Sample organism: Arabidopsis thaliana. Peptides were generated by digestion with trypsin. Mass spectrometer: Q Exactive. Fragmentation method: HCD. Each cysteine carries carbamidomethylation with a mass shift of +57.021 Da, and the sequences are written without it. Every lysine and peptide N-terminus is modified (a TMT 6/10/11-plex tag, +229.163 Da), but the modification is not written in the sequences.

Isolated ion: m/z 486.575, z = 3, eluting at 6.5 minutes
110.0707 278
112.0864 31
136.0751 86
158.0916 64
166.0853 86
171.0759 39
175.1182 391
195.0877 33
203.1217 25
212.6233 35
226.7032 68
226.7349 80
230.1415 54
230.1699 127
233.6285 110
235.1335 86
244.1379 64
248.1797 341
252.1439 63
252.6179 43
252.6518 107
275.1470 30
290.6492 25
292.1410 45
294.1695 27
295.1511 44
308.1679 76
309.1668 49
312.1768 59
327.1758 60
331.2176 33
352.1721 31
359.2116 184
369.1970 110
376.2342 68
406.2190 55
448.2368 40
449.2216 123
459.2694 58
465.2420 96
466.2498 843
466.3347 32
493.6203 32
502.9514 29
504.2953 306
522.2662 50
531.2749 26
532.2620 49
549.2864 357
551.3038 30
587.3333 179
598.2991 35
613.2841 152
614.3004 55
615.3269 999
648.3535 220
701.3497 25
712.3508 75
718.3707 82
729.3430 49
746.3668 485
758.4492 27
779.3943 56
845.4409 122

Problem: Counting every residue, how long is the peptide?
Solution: Residue count: 10.

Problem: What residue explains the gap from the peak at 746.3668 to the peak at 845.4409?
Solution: They sit 99.0741 apart, and that matches valine (V) (residue mass 99.0684).

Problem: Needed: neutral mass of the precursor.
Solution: 1456.703 Da = 3 × (m/z − 1.00728).

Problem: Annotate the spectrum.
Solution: 110.0707 imm H | 112.0864 imm R-NH3 | 158.0916 y1-NH3 | 175.1182 y1 | 195.0877 int. GH | 230.1699 whole tag | 233.6285 y4^2 | 292.1410 int. PGH | 294.1695 y2-H2O | 295.1511 y2-NH3 | 312.1768 y2 | 331.2176 a1 | 352.1721 y3-NH3 | 359.2116 b1 | 369.1970 y3 | 448.2368 y4-H2O | 449.2216 y4-NH3 | 459.2694 a2 | 465.2420 precursor-CH4SO^3 | 466.2498 y4 | 549.2864 y5-CH4SO | 587.3333 a3 | 598.2991 b3-NH3 | 613.2841 y5 | 615.3269 b3 | 648.3535 y6-CH4SO | 712.3508 y6 | 718.3707 a4 | 729.3430 b4-NH3 | 746.3668 b4 | 779.3943 y7-CH4SO | 845.4409 b5

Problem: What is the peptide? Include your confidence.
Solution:
1. EQQMVM[Oxidation]PGHR, 0.99

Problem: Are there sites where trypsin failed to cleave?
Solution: It has none.